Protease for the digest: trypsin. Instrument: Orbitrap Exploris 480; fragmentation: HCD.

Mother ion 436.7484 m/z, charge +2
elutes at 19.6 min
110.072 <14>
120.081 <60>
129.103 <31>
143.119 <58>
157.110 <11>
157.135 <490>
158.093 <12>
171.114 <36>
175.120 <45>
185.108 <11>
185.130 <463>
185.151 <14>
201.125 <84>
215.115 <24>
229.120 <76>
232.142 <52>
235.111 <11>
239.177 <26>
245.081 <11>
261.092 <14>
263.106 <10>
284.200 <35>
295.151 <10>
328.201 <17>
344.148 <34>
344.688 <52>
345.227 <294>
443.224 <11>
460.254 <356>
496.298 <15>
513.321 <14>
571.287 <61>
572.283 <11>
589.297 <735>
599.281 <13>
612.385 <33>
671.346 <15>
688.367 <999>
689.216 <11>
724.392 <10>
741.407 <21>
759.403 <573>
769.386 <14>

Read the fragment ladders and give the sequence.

The precursor m/z of 436.7484 at charge 2+ translates to a neutral mass of 871.482 Da.

Here is the y series, read from the C-terminus and starting from water plus a proton (19.018):
y1 175.120: +156.102 = R
y2 232.142: +57.022 = G
y3 345.227: +113.085 = L/I
y4 460.254: +115.027 = D
y5 589.297: +129.043 = E
y6 688.367: +99.070 = V
y7 759.403: +71.036 = A
Taking the last y ion from MH+ leaves 113.09 = L/I

b ladder (N-terminus first), start = proton (1.007):
b2 185.130: +184.123 = tentatively A + L/I, order unknown
b3 284.200: +99.070 = V

The peptide in the match is LAVEDLGR, at 871.476 Da by calculation. Telling L from I takes more than these masses.

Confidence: 99%
Annotated peaks: 143.119 (int. AV-CO), 157.110 (y1-H2O), 157.135 (a2), 158.093 (y1-NH3), 171.114 (int. AV), 175.120 (y1), 185.130 (b2), 201.125 (int. VE-CO), 215.115 (y2-NH3), 229.120 (int. VE), 232.142 (y2), 284.200 (b3), 295.151 (y5 2+), 328.201 (y3-NH3), 344.148 (int. VED), 344.688 (y6 2+), 345.227 (y3), 443.224 (y4-NH3), 460.254 (y4), 571.287 (y5-H2O), 589.297 (y5), 671.346 (y6-NH3), 688.367 (y6), 759.403 (y7)